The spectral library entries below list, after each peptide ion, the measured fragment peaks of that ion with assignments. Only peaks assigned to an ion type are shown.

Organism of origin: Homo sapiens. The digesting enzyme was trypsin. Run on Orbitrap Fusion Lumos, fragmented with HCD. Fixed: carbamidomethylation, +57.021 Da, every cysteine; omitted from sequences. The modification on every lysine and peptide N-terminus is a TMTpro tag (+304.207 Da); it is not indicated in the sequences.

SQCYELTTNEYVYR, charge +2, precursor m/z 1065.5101
972.443=100 (b5)
1158.578=96 (y9)
600.314=87 (y4)
392.247=74 (b1)
1085.526=73 (b6)
1610.713=71 (y12)
1287.621=71 (b8)
1057.001=69 (precursor-NH3^2)
1045.495=68 (y8)
843.400=61 (b4)
944.447=60 (y7)
1450.684=59 (y11)
175.119=56 (y1)
1738.771=54 (y13)
1056.506=47 (precursor-H2O^2)
680.337=44 (b3)
520.306=40 (b2)
1186.573=37 (b7)
305.215=29 (whole tag)
321.156=27 (y2-NH3)
1530.706=26 (b10)
338.182=23 (y2)
1721.750=23 (y13-NH3)
815.405=22 (a4)
652.342=21 (a3)
729.357=18 (y5)
1269.612=16 (b8-H2O)
136.076=16 (imm Y)
826.373=16 (b4-NH3)
635.310=15 (y10-H2O^2)
492.311=14 (a2)
364.252=14 (a1)
1168.563=13 (b7-H2O)
1693.766=13 (b11)
1792.833=13 (b12)
437.251=13 (y3)
1401.664=12 (b9)
420.224=9 (y3-NH3)
Probability correct: 0.99

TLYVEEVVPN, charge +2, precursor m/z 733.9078
230.113=100 (y2)
1039.563=79 (b6)
682.410=51 (b3)
781.478=40 (b4)
910.521=33 (b5)
1138.631=31 (b7)
519.347=17 (b2)
213.087=13 (y2-NH3)
259.092=9 (int EE)
406.263=8 (b1)
1237.700=8 (b8)
1011.568=7 (a6)
229.118=7 (int VE)
1110.636=6 (a7)
329.182=4 (y3)
241.082=4 (int EE-H2O)
654.415=4 (a3)
358.161=3 (int VEE)
753.483=3 (a4)
136.076=3 (imm Y)
305.214=2 (whole tag)
201.123=2 (int VE-CO)
882.526=2 (a5)
501.336=2 (b2-H2O)
1021.552=2 (b6-H2O)
Probability correct: 0.99